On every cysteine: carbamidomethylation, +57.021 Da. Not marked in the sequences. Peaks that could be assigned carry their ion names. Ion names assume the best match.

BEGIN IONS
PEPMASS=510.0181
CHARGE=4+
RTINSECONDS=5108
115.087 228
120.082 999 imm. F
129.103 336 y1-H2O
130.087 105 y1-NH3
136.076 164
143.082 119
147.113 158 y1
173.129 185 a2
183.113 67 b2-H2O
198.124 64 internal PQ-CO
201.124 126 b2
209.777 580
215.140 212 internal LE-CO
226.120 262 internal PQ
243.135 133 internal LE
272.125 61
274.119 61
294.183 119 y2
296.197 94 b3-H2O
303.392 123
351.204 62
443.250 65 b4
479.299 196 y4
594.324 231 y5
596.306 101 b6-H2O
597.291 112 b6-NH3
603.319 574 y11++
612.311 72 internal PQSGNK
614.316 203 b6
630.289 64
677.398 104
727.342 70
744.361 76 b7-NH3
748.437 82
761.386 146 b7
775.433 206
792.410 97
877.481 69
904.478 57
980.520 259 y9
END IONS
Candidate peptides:
1. LSLEGNFAPQSGNKN(deam)GKFK: 98%
PTMs: deamidation on N15; Chemical formula: C90H141N25O29; Calculated monoisotopic mass: 2036.0327 Da; Mass error: +5.2 ppm; Share of listed intensity explained: 69%; Bond coverage: 10 of 18; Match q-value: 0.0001; Protein's organism: Drosophila melanogaster; Measured neutral mass: 2036.043 Da

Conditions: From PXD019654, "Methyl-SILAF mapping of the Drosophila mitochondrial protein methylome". The sample under study is from Drosophila melanogaster. The digest was prepared with trypsin. Precursor fragmentation: HCD.